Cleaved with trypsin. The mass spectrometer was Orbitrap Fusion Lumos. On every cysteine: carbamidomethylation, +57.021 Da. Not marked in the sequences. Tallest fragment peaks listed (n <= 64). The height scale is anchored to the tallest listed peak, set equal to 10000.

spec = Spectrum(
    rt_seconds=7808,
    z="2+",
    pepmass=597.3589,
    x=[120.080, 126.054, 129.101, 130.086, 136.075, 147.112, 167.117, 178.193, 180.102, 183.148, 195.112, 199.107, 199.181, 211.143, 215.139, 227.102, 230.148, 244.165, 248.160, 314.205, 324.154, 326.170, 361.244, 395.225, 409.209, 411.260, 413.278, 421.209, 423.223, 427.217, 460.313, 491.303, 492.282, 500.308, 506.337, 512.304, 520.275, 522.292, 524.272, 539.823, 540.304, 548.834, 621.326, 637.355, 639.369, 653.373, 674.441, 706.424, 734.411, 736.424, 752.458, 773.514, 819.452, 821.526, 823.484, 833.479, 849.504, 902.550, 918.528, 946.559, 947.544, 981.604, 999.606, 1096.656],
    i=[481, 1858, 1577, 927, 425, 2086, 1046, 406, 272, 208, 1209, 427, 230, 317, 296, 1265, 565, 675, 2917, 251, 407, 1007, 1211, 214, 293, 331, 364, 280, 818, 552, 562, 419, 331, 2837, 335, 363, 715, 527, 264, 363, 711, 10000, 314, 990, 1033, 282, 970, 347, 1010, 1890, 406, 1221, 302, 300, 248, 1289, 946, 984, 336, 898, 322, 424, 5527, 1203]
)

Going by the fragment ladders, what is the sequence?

Precursor m/z 597.3589 at 2+ works out to 1192.703 Da neutral mass.

y series, C-terminal residue first, counted from water plus a proton (19.018):
y1 147.112: +128.094 = K
y2 248.160: +101.048 = T
y3 361.244: +113.084 = L/I
y4 460.313: +99.069 = V
y6 674.441: +214.128 = a mass that would fit L/I + T
y7 773.514: +99.073 = V
y8 902.550: +129.036 = E
y9 999.606: +97.056 = P
y10 1096.656: +97.050 = P
Subtract the last y ion from the whole peptide (MH+): 97.05 = P

b-ion series, N-terminus onward, starting at 1.007 (a proton):
b2 195.112: +194.105 = maybe P + P
b4 421.209: +226.097 = a mass that would fit E + P
b5 520.275: +99.066 = V
b6 621.326: +101.051 = T
b7 734.411: +113.085 = L/I
b8 833.479: +99.068 = V
b9 946.559: +113.080 = L/I
The last b ion falls 229.14 short of MH+ minus water, which corresponds to a mass that would fit K + T

The spectrum is assigned to PPPEVTLVLTK, calculated mass 1192.707 Da. Note that the steps do not separate L from I.

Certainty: near certain
Labelled peaks: 129.101 -> y1-H2O; 130.086 -> y1-NH3; 147.112 -> y1; 167.117 -> a2; 195.112 -> b2; 199.107 -> int(PE-CO); 215.139 -> int(TL); 227.102 -> int(PE); 230.148 -> y2-H2O; 248.160 -> y2; 314.205 -> int(VTL); 324.154 -> int(PPE); 326.170 -> int(PEV); 361.244 -> y3; 413.278 -> int(VTLV); 421.209 -> b4; 423.223 -> int(PPEV); 427.217 -> int(PEVT); 460.313 -> y4; 491.303 -> y9-H2O++; 492.282 -> a5; 500.308 -> y9++; 520.275 -> b5; 524.272 -> int(PPEVT); 539.823 -> y10-H2O++; 540.304 -> int(PEVTL); 548.834 -> y10++; 621.326 -> b6; 637.355 -> int(PPEVTL); 639.369 -> int(PEVTLV); 674.441 -> y6; 734.411 -> b7; 773.514 -> y7; 833.479 -> b8; 902.550 -> y8; 946.559 -> b9; 981.604 -> y9-H2O; 999.606 -> y9; 1096.656 -> y10